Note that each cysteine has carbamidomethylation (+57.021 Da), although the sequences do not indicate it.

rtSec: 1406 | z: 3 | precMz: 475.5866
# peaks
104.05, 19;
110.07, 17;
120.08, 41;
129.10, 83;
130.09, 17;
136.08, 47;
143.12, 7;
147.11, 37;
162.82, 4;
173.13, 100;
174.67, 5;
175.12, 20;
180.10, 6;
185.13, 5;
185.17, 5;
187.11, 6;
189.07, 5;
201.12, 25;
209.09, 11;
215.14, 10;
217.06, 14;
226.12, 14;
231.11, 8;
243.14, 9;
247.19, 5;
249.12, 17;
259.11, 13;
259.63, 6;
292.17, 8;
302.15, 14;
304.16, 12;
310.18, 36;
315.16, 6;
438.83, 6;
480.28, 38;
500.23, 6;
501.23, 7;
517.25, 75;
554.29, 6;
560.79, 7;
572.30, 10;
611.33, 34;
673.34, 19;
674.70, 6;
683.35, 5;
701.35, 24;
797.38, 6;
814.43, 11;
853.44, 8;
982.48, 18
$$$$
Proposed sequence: SLNKEEIMGLYK
Certainty: 0.99
Modified residues: none
Monoisotopic mass: 1423.7381 Da
Error: -0.1 ppm
Intensity explained: 60%
Cleavages seen: 9 of 11
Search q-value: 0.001
From protein: 60S acidic ribosomal protein P2 (H312_01812, A0A059F175)
Protein positions: 9-20
Organism: Anncaliia algerae
Order not fixed by the main ion series: S1-L2, G9-L10
Assignments: 147.11 (y1) | 310.18 (y2) | 480.28 (y4) | 611.33 (y5) | 853.44 (y7) | 982.48 (y8) | 201.12 (b2) | 315.16 (b3) | 572.30 (b5) | 701.35 (b6) | 814.43 (b7) | 129.10 (y1-18) | 130.09 (y1-17) | 292.17 (y2-18) | 554.29 (b5-18) | 173.13 (a2) | 189.07 (internal MG) | 243.14 (internal NK) | 302.15 (internal IMG) | 104.05 (imm(M)) | 136.08 (imm(Y))

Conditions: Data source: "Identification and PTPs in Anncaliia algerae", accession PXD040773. Sample: Anncaliia algerae. The study sought new polar tube proteins of the microsporidian Anncaliia algerae. Polar tubes were purified from germinated spores, and their proteins were extracted in three ways (total extract, SDS extract, and sequential SDS then DTT extract) and identified by LC-MS/MS. Recorded for this sample: material: purified polar tubes from germinated spores; extract: 2.5% SDS extract. Digestion enzyme: trypsin. The fragmentation method was HCD, and the measurements were made on Q Exactive HF.